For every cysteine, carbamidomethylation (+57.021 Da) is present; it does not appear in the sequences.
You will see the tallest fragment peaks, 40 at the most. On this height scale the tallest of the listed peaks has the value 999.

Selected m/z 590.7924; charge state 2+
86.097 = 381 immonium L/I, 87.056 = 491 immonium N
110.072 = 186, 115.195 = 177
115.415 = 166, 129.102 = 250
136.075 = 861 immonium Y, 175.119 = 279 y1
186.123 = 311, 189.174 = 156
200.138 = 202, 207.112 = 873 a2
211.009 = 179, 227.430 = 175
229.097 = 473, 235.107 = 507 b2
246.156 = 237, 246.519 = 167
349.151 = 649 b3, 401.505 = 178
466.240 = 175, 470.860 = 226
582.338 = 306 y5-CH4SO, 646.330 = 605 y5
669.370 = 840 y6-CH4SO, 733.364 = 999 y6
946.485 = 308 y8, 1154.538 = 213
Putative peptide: AYNVSPNM(+15.99)LR - 0.99
Mods: oxidation on M8
Formula: C50H81N15O16S
Mass error: -0.3 ppm
Measured neutral mass: 1179.570 Da
Order not shown by the fragments: A1-Y2, P6-L9

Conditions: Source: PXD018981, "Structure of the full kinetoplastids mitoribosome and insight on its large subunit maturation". Organisms in this study: Leishmania tarentolae and Trypanosoma cruzi cruzi. Proteins precipitated in cold ammonium acetate/methanol, digested with trypsin, analysed by nanoLC-MS/MS on a Q Exactive Plus with EASY-nanoLC 1000, label-free. Protein cleavage by trypsin.